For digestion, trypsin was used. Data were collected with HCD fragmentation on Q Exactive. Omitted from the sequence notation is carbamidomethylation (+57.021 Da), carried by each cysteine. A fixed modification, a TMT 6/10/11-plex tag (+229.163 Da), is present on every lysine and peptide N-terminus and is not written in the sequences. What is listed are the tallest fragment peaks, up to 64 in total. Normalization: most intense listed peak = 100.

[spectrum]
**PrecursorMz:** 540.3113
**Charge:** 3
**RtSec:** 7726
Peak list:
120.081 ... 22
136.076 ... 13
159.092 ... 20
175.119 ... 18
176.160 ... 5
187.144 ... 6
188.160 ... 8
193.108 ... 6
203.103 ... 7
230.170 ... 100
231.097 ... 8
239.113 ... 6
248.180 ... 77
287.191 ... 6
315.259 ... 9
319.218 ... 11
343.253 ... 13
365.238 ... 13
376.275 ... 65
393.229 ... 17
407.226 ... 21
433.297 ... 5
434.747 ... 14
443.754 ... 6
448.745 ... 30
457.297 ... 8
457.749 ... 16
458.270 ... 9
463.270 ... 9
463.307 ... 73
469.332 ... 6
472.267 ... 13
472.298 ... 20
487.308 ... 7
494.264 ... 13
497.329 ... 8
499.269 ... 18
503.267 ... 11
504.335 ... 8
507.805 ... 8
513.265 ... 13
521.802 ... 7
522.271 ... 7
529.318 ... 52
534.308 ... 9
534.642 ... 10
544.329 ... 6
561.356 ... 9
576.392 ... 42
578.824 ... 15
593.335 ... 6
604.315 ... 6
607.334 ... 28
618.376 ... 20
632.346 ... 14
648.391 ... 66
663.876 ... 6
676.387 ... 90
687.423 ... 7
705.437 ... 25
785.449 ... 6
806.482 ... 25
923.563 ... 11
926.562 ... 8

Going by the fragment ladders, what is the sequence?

Precursor neutral mass is 1617.912 Da (m/z 540.3113, charge state 3+).

The y series goes from the C-terminus, and its starting value is water plus a proton (19.018):
y1 376.275: +357.257 = K(+229.16)
y2 463.307: +87.032 = S
y3 576.392: +113.085 = L/I
y4 705.437: +129.045 = possibly E
y5 806.482: +101.045 = T
Last y ion to whole peptide (MH+): 812.44 = residues not identified by this step

Series: b; read from: N-terminus; start: a proton (1.007):
b1 343.253: +342.246 = L/I with the terminal +229.16
b2 472.298: +129.045 = E
b3 529.318: +57.020 = G
b4 676.387: +147.069 = F

Between the cleavages of b 676.387 and y 806.482, by the precursor mass: 137.06 = H

So far the sequence reads LEGFHT[129.045]LSK, with masses in place of the unread parts. L = Leu or Ile.

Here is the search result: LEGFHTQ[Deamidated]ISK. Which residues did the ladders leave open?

Q[Deamidated] weighs 129.043, for the gap of 129.045.
The whole peptide comes to 1617.913 Da, against 1617.912 measured.

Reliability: secure, 99%
Peak identities: imm. F (120.081); internal TQ[Deamidated]-CO (203.103); cleaved tag (230.170); internal TQ[Deamidated] (231.097); internal HT (239.113); a1 (315.259); b1 (343.253); y1 (376.275); b5^2+ (407.226); b6-H2O^2+ (448.745); b6^2+ (457.749); y6-H2O^2+ (463.270); y2 (463.307); b2 (472.298); b7-H2O^2+ (513.265); b7^2+ (522.271); b3 (529.318); parent-H2O^3+ (534.308); parent-H2O^3+ 13C (534.642); y3 (576.392); a4 (648.391); b4 (676.387); y4-H2O (687.423); y4 (705.437); y5 (806.482)